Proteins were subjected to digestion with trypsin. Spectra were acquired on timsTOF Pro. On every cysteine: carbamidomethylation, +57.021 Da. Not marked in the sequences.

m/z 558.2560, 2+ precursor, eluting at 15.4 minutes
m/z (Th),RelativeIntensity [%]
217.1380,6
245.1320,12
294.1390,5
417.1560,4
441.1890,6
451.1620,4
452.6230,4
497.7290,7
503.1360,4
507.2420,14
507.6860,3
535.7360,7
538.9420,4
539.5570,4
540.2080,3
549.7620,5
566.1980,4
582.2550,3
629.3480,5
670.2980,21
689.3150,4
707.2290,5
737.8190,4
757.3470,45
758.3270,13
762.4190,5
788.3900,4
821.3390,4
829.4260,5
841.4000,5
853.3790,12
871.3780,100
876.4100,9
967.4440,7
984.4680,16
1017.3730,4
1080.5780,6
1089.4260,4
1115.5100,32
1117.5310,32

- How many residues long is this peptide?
  The peptide is 10 residues long.

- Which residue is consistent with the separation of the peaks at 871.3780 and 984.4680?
  Here the gap is 113.0900, a match for leucine or isoleucine (L/I) with its residue mass of 113.0841.

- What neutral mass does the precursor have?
  It is 1114.497 Da, since (m/z − 1.00728) × 2 gives that value.

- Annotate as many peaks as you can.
  871.3780 = y8, 757.3470 = y7, 1115.5100 = parent, 670.2980 = y6, 984.4680 = y9, 507.2420 = y5, 853.3790 = y8-H2O, 245.1320 = b2, 967.4440 = y9-NH3, 217.1380 = a2

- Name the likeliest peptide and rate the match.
  1. MLNSYSSADK [0.99]

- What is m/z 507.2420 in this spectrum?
  m/z 507.2420 corresponds to y5, i.e. the last 5 residues (SSADK), charge 1+.

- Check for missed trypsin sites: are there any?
  Missed cleavages: none.

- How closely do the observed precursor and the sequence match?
  m/z calculated: 558.2555. Resulting error: +0.9 ppm.